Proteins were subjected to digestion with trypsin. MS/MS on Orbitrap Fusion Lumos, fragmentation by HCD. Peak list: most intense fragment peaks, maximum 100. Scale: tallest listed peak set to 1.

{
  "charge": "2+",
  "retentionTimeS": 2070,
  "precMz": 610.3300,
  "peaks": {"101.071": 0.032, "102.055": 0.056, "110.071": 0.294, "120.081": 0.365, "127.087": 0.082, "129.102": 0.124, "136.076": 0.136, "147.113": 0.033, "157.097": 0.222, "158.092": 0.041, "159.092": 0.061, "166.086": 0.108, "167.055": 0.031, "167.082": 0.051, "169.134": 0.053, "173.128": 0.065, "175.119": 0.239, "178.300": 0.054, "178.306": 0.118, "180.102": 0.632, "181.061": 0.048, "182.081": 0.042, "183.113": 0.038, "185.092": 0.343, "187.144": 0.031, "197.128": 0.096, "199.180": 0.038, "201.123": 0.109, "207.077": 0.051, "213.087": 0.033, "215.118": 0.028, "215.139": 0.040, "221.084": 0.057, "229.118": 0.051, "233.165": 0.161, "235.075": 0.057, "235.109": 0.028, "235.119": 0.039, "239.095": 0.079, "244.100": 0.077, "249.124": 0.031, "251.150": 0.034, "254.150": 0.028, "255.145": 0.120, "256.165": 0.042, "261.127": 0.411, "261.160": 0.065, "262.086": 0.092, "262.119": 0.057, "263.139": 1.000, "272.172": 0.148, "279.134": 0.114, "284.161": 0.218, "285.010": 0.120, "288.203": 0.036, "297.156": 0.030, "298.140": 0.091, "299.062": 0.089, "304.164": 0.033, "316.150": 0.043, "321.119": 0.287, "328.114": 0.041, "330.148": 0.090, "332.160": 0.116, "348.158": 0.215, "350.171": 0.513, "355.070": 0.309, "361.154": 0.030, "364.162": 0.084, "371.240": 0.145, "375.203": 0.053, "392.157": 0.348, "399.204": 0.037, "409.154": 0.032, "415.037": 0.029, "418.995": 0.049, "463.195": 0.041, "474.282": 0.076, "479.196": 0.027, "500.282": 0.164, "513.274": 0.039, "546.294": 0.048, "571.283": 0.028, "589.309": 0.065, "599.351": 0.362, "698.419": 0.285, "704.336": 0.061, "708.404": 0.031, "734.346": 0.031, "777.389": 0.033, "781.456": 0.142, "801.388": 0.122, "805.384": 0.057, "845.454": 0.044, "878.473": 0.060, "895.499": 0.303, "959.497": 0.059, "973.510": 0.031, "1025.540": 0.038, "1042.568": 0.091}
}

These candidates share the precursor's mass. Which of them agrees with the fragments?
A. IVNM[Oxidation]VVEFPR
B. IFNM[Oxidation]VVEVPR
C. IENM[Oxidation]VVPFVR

Candidate B, IFNM[Oxidation]VVEVPR.

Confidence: 99%
Matched peaks:
imm(F): 120.081
y_5: 599.351
y_8-CH4SO: 895.499
y_6: 698.419
y_1: 175.119
y_4: 500.282
a_2: 233.165
y_2: 272.172
y_3: 371.240
y_7-CH4SO: 781.456
y_2-NH3: 255.145
y_9-CH4SO: 1042.568
b_2: 261.160
y_8: 959.497
imm(E): 102.055
b_3: 375.203
y_7: 845.454
y_1-NH3: 158.092